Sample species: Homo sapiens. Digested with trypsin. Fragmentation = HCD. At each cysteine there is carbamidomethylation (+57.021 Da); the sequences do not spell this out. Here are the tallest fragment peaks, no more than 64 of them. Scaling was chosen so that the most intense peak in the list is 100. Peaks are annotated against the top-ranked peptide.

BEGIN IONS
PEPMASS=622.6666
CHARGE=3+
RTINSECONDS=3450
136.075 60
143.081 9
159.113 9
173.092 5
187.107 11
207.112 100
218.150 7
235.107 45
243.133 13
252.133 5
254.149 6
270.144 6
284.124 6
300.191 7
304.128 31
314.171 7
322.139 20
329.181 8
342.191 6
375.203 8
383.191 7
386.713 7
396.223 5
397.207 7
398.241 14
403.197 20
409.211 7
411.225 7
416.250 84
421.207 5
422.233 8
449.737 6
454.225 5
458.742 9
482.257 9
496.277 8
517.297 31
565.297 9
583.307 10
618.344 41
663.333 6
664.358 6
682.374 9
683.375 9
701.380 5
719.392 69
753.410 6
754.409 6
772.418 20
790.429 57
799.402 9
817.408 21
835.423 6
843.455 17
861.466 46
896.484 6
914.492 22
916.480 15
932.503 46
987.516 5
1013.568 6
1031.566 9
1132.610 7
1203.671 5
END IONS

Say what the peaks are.
218.150 is y2, 416.250 is y4, 517.297 is y5, 618.344 is y6, 719.392 is y7, 790.429 is y8, 861.466 is y9, 932.503 is y10, 1031.566 is y11, 1132.610 is y12, 235.107 is b2, 322.139 is b3, 421.207 is b4, 663.333 is b6, 835.423 is b8, 398.241 is y4-H2O, 701.380 is y7-H2O, 772.418 is y8-H2O, 386.713 is y8-H2O 2+, 843.455 is y9-H2O, 422.233 is y9-H2O 2+, 914.492 is y10-H2O, 1013.568 is y11-H2O, 304.128 is b3-H2O, 403.197 is b4-H2O, 817.408 is b8-H2O, 916.480 is b9-H2O, 987.516 is b10-H2O, 207.112 is a2, 143.081 is internal AA, 159.113 is internal SV-CO, 173.092 is internal AT, 187.107 is internal SV, 243.133 is internal LQ(+0.98), 252.133 is internal PTA-H2O, 270.144 is internal PTA, 300.191 is internal SVL, 314.171 is internal LQ(+0.98)A, 136.075 is Y immonium

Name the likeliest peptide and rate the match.
AYSVLQ(+0.98)ATVAAATTTPTAK, very high